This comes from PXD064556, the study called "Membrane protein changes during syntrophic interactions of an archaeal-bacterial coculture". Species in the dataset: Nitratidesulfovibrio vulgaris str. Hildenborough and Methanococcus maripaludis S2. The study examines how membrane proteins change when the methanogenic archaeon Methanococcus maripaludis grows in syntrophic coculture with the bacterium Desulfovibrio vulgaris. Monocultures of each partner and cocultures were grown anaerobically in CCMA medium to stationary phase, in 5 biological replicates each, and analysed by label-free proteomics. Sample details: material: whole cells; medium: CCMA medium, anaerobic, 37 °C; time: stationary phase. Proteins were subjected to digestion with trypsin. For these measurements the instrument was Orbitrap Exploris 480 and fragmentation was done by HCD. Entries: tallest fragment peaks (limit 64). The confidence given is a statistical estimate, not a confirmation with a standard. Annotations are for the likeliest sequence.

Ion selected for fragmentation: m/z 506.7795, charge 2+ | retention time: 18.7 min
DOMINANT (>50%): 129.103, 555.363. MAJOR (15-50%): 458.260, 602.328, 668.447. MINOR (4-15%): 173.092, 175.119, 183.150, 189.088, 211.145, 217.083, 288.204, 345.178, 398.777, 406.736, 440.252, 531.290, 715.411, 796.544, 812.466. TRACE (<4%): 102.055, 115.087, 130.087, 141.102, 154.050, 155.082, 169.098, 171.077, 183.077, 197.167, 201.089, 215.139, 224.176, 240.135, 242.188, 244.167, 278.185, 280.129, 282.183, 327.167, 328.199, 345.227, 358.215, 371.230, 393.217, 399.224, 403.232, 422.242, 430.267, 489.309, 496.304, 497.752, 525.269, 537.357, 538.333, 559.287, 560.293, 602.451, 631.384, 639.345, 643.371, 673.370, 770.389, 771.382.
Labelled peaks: 102.055 a1, 173.092 a2, 175.119 y1, 183.077 b2-H2O, 201.089 b2, 280.129 b3-H2O, 288.204 y2, 393.217 b4-H2O, 403.232 y3, 406.736 y7^2+, 531.290 y4, 602.328 y5, 715.411 y6, 812.466 y7
Best match: EAPLAQDLR
Confidence in the match: 0.99
Also possible: none
Elemental formula: C43H73N13O15; Mass error: +9.4 ppm; Share of listed intensity explained: 20%; Backbone bonds with an ion: 7 of 8; Source protein: Phosphate-specific transport system accessory protein PhoU (DVU_1475, Q72C09); Location: 73-81; Species: Nitratidesulfovibrio vulgaris; Observed mass: 1011.544 Da
Looks chimeric with: SEKLPIGIR, charge 2, m/z 506.81; its peaks: 217.083 b2, 345.178 b3, 345.227 y3, 458.260 b4, 555.363 y5, 668.447 y6, 796.544 y7